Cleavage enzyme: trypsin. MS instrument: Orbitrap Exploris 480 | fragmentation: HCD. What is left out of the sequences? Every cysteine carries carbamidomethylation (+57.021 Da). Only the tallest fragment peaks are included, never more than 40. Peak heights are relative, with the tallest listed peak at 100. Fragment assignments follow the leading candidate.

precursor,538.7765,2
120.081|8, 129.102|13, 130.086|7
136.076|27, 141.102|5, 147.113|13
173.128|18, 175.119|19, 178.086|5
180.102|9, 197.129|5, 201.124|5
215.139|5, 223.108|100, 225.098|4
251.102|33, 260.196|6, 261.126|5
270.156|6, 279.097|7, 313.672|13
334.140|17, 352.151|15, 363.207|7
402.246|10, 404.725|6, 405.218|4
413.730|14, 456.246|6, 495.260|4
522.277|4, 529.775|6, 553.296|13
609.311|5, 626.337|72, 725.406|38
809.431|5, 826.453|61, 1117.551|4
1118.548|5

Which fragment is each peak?
136.076 is imm. Y | 173.128 is TV-28 internal | 175.119 is y1 | 201.124 is TV internal | 223.108 is a2 | 225.098 is SH internal | 251.102 is b2 | 270.156 is y4^2+ | 313.672 is y5^2+ | 334.140 is b3-18 | 352.151 is b3 | 363.207 is y6^2+ | 402.246 is y3 | 404.725 is y7-18^2+ | 405.218 is y7-17^2+ | 413.730 is y7^2+ | 495.260 is y8^2+ | 522.277 is y4-17 | 529.775 is p-18^2+ | 609.311 is y5-17 | 626.337 is y5 | 725.406 is y6 | 809.431 is y7-17 | 826.453 is y7

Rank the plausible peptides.
SYTVSHQVR
Posterior probability: 0.99
Not ruled out: none

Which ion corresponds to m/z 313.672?
What appears at m/z 313.672 is y5^2+, namely the last 5 residues (SHQVR), charge 2+.